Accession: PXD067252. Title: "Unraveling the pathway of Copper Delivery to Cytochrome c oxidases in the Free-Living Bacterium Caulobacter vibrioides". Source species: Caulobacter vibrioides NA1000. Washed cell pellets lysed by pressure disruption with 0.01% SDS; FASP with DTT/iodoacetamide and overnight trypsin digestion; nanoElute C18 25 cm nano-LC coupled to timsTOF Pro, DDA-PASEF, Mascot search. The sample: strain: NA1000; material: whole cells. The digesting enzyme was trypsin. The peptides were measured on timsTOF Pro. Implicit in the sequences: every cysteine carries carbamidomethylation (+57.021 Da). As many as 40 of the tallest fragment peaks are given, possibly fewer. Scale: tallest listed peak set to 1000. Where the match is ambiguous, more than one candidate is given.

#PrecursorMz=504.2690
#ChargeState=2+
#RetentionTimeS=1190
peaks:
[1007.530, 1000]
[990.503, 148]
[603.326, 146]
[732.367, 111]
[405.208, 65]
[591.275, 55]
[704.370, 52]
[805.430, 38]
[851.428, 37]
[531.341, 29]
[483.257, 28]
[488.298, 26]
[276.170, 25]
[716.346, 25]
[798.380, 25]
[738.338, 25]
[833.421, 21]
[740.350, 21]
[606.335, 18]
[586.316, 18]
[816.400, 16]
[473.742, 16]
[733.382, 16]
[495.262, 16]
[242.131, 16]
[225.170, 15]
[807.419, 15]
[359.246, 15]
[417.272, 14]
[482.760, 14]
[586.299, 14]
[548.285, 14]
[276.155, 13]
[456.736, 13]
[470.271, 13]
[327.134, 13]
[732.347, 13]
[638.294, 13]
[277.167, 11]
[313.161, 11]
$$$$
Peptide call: RLFADETR
Match probability: 0.99
Modifications: none; Molecular formula: C43H70N14O14; Precursor mass error: +3.8 ppm; Matched intensity: 73%; Backbone bonds with an ion: 7 of 7; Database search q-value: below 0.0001; From protein: N-succinylarginine dihydrolase 2 (astB2, Q9A7W1); Protein's organism: Caulobacter vibrioides; Order not shown by the fragments: none
Identified fragments: 276.170 -> y2 | 405.208 -> y3 | 591.275 -> y5 | 738.338 -> y6 | 851.428 -> y7 | 488.298 -> b4 | 603.326 -> b5 | 732.367 -> b6 | 833.421 -> b7 | 586.299 -> b5-NH3 | 704.370 -> a6 | 495.262 -> precursor-H2O 2+ | 1007.530 -> precursor